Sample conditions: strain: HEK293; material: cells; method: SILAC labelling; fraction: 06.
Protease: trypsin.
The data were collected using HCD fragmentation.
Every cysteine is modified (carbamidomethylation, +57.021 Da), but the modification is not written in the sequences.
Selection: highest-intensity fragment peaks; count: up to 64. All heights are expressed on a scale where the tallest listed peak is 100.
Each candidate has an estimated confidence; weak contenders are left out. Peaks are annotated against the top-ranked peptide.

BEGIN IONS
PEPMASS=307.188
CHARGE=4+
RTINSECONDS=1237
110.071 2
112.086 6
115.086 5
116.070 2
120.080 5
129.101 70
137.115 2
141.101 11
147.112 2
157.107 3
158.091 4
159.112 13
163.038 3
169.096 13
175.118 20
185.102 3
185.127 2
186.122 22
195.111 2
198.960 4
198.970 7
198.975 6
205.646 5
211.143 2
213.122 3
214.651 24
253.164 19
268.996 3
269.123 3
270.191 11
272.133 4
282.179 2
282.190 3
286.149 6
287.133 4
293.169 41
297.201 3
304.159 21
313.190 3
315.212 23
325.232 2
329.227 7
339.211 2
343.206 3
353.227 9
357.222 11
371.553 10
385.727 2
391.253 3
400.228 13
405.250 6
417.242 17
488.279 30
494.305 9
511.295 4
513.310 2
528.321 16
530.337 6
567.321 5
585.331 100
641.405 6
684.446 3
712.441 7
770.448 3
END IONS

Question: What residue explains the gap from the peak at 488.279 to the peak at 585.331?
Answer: The separation is 97.052, consistent with proline (P) at residue mass 97.053.

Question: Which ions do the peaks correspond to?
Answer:
175.118	y1 +R
304.159	y2 +E
417.242	y3 +L
488.279	y4 +A
585.331	y5 +P
293.169	y5^2
770.448	y7 +GK
385.727	y7^2
371.553	y10^3 +RSV
270.191	b2 +IR
357.222	b3 +S
513.310	b5 +VG
641.405	b6 +K
405.250	b8^2 +PA
157.107	y1-H2O
158.091	y1-NH3
286.149	y2-H2O
287.133	y2-NH3
567.321	y5-H2O
253.164	b2-NH3
339.211	b3-H2O
329.227	a3
141.101	internal-PA-CO
169.096	internal-PA
185.127	internal-AL
186.122	internal-GK
282.179	internal-PAL
343.206	internal-RSV
400.228	internal-RSVG
112.086	imm R-NH3

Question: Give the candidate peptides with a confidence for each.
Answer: IRSVGKPALER, confident

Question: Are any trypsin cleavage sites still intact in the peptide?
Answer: 1 altogether: after R2.

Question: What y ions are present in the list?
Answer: y1, y2, y3, y4, y5, y7 and y10.

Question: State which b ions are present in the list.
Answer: b2, b3, b5, b6 and b8.

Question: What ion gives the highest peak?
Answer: m/z 585.331 is identified as y5, representing the last 5 residues (PALER), charge 1+.